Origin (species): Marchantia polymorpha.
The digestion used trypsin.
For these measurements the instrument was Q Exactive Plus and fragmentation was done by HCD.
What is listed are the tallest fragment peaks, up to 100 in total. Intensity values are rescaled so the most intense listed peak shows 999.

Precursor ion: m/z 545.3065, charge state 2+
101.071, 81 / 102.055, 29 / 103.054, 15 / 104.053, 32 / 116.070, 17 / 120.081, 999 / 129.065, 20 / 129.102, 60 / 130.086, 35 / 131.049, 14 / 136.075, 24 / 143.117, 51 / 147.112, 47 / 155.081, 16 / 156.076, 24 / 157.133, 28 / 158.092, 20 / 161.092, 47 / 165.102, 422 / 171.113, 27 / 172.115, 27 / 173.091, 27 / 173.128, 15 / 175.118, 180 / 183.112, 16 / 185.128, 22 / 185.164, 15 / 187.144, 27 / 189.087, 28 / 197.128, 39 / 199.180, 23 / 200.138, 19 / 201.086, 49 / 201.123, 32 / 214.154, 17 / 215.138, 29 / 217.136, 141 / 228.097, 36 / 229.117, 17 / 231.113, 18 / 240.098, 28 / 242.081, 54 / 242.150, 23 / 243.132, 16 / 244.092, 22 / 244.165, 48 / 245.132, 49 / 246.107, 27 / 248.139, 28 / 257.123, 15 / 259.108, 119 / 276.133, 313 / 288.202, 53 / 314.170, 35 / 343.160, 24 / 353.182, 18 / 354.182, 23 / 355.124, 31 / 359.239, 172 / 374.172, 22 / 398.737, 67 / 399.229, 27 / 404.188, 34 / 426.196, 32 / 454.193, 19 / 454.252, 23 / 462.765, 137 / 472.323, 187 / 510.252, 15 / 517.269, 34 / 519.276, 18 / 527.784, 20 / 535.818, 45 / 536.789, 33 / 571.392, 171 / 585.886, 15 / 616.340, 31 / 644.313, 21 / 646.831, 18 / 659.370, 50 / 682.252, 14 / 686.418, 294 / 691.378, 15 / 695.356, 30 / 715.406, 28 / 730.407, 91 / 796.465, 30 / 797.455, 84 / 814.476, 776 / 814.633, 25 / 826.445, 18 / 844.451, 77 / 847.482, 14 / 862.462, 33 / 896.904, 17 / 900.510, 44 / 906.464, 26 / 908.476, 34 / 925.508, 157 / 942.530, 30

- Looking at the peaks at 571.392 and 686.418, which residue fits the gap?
  It works out to 115.026, which fits aspartate (D) (residue mass 115.027).

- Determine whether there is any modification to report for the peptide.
  None.

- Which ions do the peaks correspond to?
  y1 (175.12), y2 (288.20), y3 (359.24), y4 (472.32), y5 (571.39), y6 (686.42), y7 (814.48), y8 (942.53), b2 (276.13), b3 (404.19), y1-NH3 (158.09), y7-H2O (796.47), y7-NH3 (797.46), y7-H2O 2+ (398.74), y7-NH3 2+ (399.23), y8-NH3 (925.51), y8-H2O 2+ (462.77), b2-NH3 (259.11), a2 (248.14), parent-NH3 2+ (536.79), internal IA-CO (157.13), internal IA (185.13), internal QD (244.09), internal QQ (257.12), internal QDV (343.16), imm. Q (101.07), imm. F (120.08)

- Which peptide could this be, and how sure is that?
  1. FQQDVIALR: almost certain

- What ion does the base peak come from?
  m/z: 120.081 | Ion: imm. F | Description: the immonium ion of phenylalanine